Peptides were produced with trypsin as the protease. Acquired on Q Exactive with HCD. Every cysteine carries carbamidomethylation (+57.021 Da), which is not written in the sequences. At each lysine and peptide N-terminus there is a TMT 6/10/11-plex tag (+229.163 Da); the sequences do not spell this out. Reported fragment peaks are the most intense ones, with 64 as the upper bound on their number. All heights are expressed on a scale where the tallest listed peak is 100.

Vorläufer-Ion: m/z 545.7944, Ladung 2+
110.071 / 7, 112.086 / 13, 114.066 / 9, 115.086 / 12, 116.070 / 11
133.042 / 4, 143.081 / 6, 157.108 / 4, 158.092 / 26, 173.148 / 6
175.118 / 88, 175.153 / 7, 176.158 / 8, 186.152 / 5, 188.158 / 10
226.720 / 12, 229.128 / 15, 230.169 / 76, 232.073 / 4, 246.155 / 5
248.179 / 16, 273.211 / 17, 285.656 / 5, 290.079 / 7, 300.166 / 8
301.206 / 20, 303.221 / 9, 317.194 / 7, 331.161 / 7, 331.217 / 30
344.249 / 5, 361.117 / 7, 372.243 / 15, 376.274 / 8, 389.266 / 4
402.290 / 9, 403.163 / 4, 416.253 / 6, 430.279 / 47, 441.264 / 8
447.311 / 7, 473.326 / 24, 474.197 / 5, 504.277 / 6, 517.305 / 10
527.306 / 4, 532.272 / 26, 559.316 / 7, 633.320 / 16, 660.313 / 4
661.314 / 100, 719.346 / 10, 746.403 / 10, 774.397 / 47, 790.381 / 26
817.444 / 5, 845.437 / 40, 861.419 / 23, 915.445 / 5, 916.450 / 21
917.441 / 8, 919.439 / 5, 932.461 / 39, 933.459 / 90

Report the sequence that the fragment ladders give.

The precursor is at m/z 545.7944, its charge is 2+, and its neutral mass is 1089.574 Da.

y series, read from the C-terminus, beginning at water plus a proton (19.018):
y1 175.118: +156.100 = R
y2 246.155: +71.037 = A
y3 317.194: +71.039 = A
y4 430.279: +113.085 = L/I
y5 559.316: +129.037 = E
y6 719.346: +160.030 = C(+57.02)
y7 790.381: +71.035 = A
The whole peptide (MH+) lies 300.20 above the last y ion, matching A with the terminal +229.16

b series, read from the N-terminus, starting from a proton (1.007):
b1 301.206: +300.199 = A with the terminal +229.16
b2 372.243: +71.037 = A
b3 532.272: +160.029 = C(+57.02)
b4 661.314: +129.042 = E
b5 774.397: +113.083 = L/I
b6 845.437: +71.040 = A
The whole peptide (MH+ - H2O) lies 227.13 above the last b ion, matching a gap that could be A + R, or L/I + N, or Q + V

Peptide match AACELAAR; calc. mass 1089.580 Da. Telling L from I takes more than these masses.

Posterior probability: 99%
Ion assignments: {"112.086": "R-NH3 immonium", "115.086": "internal AA-CO", "133.042": "C(cam) immonium", "143.081": "internal AA", "157.108": "y1-H2O", "158.092": "y1-NH3", "175.118": "y1", "229.128": "y2-NH3", "230.169": "cleaved tag", "232.073": "internal AC", "246.155": "y2", "273.211": "a1", "290.079": "internal CE", "300.166": "y3-NH3", "301.206": "b1", "317.194": "y3", "344.249": "a2", "361.117": "internal ACE", "372.243": "b2", "403.163": "internal CEL", "430.279": "y4", "474.197": "internal ACEL", "504.277": "a3", "532.272": "b3", "559.316": "y5", "633.320": "a4", "661.314": "b4", "719.346": "y6", "746.403": "a5", "774.397": "b5", "790.381": "y7", "817.444": "a6", "845.437": "b6"}